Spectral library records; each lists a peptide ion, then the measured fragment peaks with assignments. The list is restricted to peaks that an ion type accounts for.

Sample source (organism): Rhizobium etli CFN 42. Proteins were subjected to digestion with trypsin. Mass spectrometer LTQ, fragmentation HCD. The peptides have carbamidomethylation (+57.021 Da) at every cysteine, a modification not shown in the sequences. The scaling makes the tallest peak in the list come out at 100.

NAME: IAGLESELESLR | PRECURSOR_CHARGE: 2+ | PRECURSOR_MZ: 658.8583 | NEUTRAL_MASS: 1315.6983
mz	height [%]	ion
143.118	15	internal GL-28
157.134	36	a2
171.113	8	internal GL
175.119	12	y1
185.129	34	b2
242.150	53	b3
300.156	7	internal GLE
327.240	23	a4
355.235	5	b4
371.193	11	internal AGLE
375.236	15	y3
504.279	15	y4
617.363	21	y5
746.406	17	y6
833.437	84	y7
944.469	12	y8-18
962.481	98	y8
1075.565	14	y9
1132.586	100	y10
1203.624	39	y11
Confidence: 99%

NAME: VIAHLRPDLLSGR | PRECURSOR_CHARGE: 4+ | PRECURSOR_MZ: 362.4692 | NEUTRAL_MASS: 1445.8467
mz	height [%]	ion
110.072	33	Imm-H
158.093	26	y1-17
175.119	56	y1
185.165	36	a2
209.104	15	internal AH
213.160	12	b2
215.114	14	y2-17
232.141	15	y2
319.173	100	y3
388.560	32	y10^3
432.257	15	y4
451.765	52	b8^2
482.273	23	internal LRPD
513.808	36	y9^2
545.341	13	y5
582.337	24	y10^2
617.855	20	y11^2
757.420	12	y7
Confidence: 99%

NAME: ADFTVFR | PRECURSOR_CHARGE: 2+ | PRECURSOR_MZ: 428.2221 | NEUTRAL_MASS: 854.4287
mz	height [%]	ion
120.081	100	Imm-F
158.093	7	y1-17
159.077	25	a2
175.119	40	y1
187.072	25	b2
221.129	12	internal FT-28
231.114	5	internal FT-18
249.124	7	internal FT
305.161	21	y2-17
322.188	24	y2
383.699	5	y6-18^2
421.257	57	y3
522.305	88	y4
651.362	11	y5-18
669.373	80	y5
766.391	6	y6-18
784.400	25	y6
Confidence: 99%